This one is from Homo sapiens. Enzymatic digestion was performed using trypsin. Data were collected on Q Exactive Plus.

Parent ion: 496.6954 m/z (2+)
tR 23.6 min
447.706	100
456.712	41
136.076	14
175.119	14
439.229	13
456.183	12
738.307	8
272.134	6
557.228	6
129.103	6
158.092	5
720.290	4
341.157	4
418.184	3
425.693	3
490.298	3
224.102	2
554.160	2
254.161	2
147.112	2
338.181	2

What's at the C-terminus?
Arginine, symbol R.

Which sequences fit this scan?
{"RDS[Phospho]DTYR": "secure"}

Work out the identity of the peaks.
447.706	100 p-H3PO4^2+
456.712	41 unknown
136.076	14 imm Y
175.119	14 y1
439.229	13 y3
456.183	12 b4-H3PO4
738.307	8 y6-H3PO4
272.134	6 b2
557.228	6 b5-H3PO4
129.103	6 unknown
158.092	5 y1-NH3
720.290	4 b6-H3PO4
341.157	4 b3-H3PO4
418.184	3 unknown
425.693	3 unknown
490.298	3 unknown
224.102	2 unknown
554.160	2 b4
254.161	2 unknown
147.112	2 unknown
338.181	2 y2

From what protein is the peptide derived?
Dual specificity protein kinase CLK3 (CLK3, P49761), residues 65 to 71.